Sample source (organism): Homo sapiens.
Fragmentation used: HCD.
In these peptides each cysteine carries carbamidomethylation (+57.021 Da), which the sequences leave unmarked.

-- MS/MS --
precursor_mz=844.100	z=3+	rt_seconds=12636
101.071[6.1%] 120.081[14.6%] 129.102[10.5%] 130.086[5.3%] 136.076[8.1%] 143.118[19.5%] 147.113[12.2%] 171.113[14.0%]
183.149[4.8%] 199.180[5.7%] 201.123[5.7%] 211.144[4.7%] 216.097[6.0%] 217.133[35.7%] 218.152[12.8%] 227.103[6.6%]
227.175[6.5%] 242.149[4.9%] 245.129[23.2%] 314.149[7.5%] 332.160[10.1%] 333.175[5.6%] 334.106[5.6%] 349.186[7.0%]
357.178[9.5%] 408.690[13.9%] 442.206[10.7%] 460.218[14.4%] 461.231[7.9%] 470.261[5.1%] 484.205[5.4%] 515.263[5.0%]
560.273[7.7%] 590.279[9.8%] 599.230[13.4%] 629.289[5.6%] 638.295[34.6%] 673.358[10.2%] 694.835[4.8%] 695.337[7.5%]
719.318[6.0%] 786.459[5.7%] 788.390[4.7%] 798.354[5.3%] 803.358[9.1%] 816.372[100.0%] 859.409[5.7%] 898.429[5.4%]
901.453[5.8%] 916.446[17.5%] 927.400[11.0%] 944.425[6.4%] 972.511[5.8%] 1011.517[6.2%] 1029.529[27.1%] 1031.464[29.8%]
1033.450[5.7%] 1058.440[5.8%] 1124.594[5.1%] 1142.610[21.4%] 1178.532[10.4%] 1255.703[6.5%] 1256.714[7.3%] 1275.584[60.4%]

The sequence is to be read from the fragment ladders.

The precursor, m/z 844.100 with charge state 3+, has neutral mass 2529.278 Da.

The y series is read from the C-terminus and starts from water plus a proton (19.018):
y1 147.113: +128.095 = K
y2 218.152: +71.039 = A
y3 333.175: +115.023 = D
y4 461.231: +128.056 = Q
y5 590.279: +129.048 = E
y6 719.318: +129.039 = E
y7 816.372: +97.054 = P
y8 944.425: +128.053 = Q
y9 1031.464: +87.039 = S
y10 1178.532: +147.068 = F
y11 1275.584: +97.052 = P
From the last y ion to the whole peptide (MH+): 1254.70 = unidentified residues

b fragments, read from the N-terminus, starting with one proton (1.007):
b2 171.113: +170.106 = perhaps A + V, or G + L/I (order unknown)
b3 242.149: +71.036 = A
b4 357.178: +115.029 = D
b5 470.261: +113.083 = L/I
b ion 803.358: +333.097 = perhaps M(+15.99) + W (order unknown)
b ion 916.446: +113.088 = L/I
b ion 1029.529: +113.083 = L/I
b ion 1142.610: +113.081 = L/I
b ion 1255.703: +113.093 = L/I

Result: (170.106 Da)ADL(333.097 Da)LLLLPFSQPEEQDAK, incomplete where a mass is shown. L stands for leucine or isoleucine, which have the same mass.

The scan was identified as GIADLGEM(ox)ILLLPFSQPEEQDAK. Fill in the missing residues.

170.106: GI, 170.106 by calculation
333.097: GEM(ox), 333.099 by calculation
Its calculated mass is 2529.267 Da, and the precursor gives 2529.278.

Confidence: secure, 99%
Annotation:
  816.372 y(7)
  1275.584 y(11)
  217.133 PF-CO internal
  638.295 y(11)²⁺
  1031.464 y(9)
  1029.529 b(10)
  245.129 PF internal
  1142.610 b(11)
  143.118 a(2)
  916.446 b(9)
  120.081 imm(F)
  460.218 PFSQ internal
  171.113 b(2)
  408.690 y(7)²⁺
  599.230 PEEQD internal
  218.152 y(2)
  147.113 y(1)
  927.400 y(8)-NH3
  129.102 y(1)-H2O
  1178.532 y(10)
  332.160 PFS internal
  590.279 y(5)
  357.178 b(4)
  803.358 b(8)
  461.231 y(4)
  314.149 PFS-H2O internal
  695.337 y(12)²⁺ isotope
  1256.714 b(12) isotope
  227.103 PE internal
  1255.703 b(12)
  227.175 IL internal
  944.425 y(8)
  1011.517 b(10)-H2O
  101.071 imm(Q)
  216.097 SQ internal
  719.318 y(6)
  201.123 y(2)-NH3
  199.180 IL-CO internal
  333.175 y(3)
  629.289 y(11)-H2O²⁺
  334.106 GEM(ox) internal
  484.205 QPEE internal
  898.429 b(9)-H2O
  130.086 y(1)-NH3
  470.261 b(5)
  1124.594 b(11)-H2O
  242.149 b(3)
  694.835 y(12)²⁺
  183.149 LP-CO internal
  211.144 LP internal